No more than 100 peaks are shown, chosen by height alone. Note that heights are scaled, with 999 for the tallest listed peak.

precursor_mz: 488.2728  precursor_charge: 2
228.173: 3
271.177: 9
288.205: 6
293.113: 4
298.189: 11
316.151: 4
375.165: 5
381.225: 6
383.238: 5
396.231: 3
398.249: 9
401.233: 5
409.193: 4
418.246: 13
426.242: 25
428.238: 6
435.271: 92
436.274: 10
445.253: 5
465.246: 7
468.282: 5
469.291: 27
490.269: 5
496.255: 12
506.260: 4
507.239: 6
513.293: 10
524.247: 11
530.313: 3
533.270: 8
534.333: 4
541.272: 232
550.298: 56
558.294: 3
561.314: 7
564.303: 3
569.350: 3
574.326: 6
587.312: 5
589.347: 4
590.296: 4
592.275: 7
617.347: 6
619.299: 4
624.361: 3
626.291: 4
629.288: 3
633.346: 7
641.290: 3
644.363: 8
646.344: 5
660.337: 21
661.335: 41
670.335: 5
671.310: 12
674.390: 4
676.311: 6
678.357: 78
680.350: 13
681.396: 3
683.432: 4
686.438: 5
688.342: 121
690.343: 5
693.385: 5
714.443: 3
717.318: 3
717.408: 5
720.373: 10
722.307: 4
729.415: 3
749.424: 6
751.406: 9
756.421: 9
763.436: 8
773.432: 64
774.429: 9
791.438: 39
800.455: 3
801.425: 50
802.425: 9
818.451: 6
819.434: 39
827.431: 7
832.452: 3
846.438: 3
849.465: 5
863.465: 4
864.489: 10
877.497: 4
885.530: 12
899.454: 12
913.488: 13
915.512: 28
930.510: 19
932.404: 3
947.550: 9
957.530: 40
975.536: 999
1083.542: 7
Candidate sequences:
1. (+27.99)-RLQDFLR	medium
Identified fragments: 288.205 = y2 +LR | 435.271 = y3 +F | 550.298 = y4 +D | 678.357 = y5 +Q | 791.438 = y6 +L | 298.189 = b2 +(+27.99)-RL | 426.242 = b3 +Q | 541.272 = b4 +D | 688.342 = b5 +F | 801.425 = b6 +L | 271.177 = y2-NH3 | 418.246 = y3-NH3 | 533.270 = y4-NH3 | 661.335 = y5-NH3 | 773.432 = y6-H2O | 524.247 = b4-NH3 | 670.335 = b5-H2O | 671.310 = b5-NH3 | 398.249 = a3 | 975.536 = prec | 436.274 = y3+i | 774.429 = y6-H2O+i | 802.425 = b6+i

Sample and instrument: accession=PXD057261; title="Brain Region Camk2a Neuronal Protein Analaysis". Sample from Mus musculus. Proteins were subjected to digestion with trypsin. The measurements were made on timsTOF Pro.